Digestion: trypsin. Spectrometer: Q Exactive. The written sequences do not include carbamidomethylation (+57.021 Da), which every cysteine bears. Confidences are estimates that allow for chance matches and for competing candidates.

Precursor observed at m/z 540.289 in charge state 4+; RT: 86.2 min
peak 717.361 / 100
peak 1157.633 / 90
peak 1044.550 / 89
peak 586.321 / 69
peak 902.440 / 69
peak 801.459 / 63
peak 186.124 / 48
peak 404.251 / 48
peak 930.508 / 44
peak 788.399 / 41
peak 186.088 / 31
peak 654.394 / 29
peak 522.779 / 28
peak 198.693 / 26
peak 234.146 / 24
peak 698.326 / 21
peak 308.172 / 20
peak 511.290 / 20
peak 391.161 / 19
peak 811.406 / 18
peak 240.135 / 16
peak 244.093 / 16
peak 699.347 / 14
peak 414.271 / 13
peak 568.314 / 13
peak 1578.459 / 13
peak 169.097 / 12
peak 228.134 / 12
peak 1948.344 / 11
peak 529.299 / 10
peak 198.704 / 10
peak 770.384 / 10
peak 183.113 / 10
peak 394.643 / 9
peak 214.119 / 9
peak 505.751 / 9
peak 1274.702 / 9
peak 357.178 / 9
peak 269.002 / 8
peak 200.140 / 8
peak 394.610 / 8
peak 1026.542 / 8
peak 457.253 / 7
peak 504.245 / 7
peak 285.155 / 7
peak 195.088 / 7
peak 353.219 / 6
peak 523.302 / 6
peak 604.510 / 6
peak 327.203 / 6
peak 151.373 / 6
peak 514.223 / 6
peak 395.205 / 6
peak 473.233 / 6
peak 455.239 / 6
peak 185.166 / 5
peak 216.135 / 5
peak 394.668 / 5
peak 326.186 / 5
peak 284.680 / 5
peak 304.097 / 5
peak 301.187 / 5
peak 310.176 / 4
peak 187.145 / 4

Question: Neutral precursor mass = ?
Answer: 2157.127 Da, obtained as 4 × (m/z − 1.00728).

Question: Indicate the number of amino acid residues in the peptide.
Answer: Peptide length = 20 residues.

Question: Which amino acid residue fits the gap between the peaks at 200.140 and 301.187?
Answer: The spacing comes out at 101.047. That corresponds to threonine (T), residue mass 101.048.

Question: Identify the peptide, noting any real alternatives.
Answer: KATLDGMANVLNEFLHGISK
ID confidence: confident, 99%

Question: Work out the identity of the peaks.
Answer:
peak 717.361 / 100 [b7]
peak 1157.633 / 90 [y10]
peak 1044.550 / 89 [y9]
peak 586.321 / 69 [b6]
peak 902.440 / 69 [b9]
peak 801.459 / 63 [y7]
peak 186.124 / 48 [internal-NV-28]
peak 404.251 / 48 [y4]
peak 930.508 / 44 [y8]
peak 788.399 / 41 [b8]
peak 186.088 / 31 [internal-AN]
peak 654.394 / 29 [y6]
peak 522.779 / 28 [y9^2+]
peak 198.693 / 26 [?]
peak 234.146 / 24 [y2]
peak 698.326 / 21 [?]
peak 308.172 / 20 [internal-LHG]
peak 511.290 / 20 [b5-18]
peak 391.161 / 19 [internal-NEF]
peak 811.406 / 18 [?]
peak 240.135 / 16 [?]
peak 244.093 / 16 [internal-NE]
peak 699.347 / 14 [b7-18]
peak 414.271 / 13 [b4]
peak 568.314 / 13 [b6-18]
peak 1578.459 / 13 [?]
peak 169.097 / 12 [?]
peak 228.134 / 12 [internal-LN]
peak 1948.344 / 11 [?]
peak 529.299 / 10 [b5]
peak 198.704 / 10 [?]
peak 770.384 / 10 [b8-18]
peak 183.113 / 10 [b2-17]
peak 394.643 / 9 [?]
peak 214.119 / 9 [internal-NV]
peak 505.751 / 9 [?]
peak 1274.702 / 9 [?]
peak 357.178 / 9 [internal-LNE]
peak 269.002 / 8 [?]
peak 200.140 / 8 [b2]
peak 394.610 / 8 [?]
peak 1026.542 / 8 [y9-18]
peak 457.253 / 7 [?]
peak 504.245 / 7 [internal-LNEF]
peak 285.155 / 7 [internal-ANV]
peak 195.088 / 7 [internal-HG]
peak 353.219 / 6 [?]
peak 523.302 / 6 [y5-18]
peak 604.510 / 6 [?]
peak 327.203 / 6 [internal-NVL]
peak 151.373 / 6 [?]
peak 514.223 / 6 [?]
peak 395.205 / 6 [internal-HGIS]
peak 473.233 / 6 [?]
peak 455.239 / 6 [internal-FLHG]
peak 185.166 / 5 [?]
peak 216.135 / 5 [y2-18]
peak 394.668 / 5 [?]
peak 326.186 / 5 [?]
peak 284.680 / 5 [?]
peak 304.097 / 5 [internal-DGM]
peak 301.187 / 5 [b3]
peak 310.176 / 4 [?]
peak 187.145 / 4 [?]

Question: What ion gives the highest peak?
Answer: That peak, m/z 717.361, is b7: the first 7 residues (KATLDGM), charge 1+.

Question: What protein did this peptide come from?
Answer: Cytoplasmic filament protein A (cfpA, Q9RR47, Treponema phagedenis), residues 563 to 582.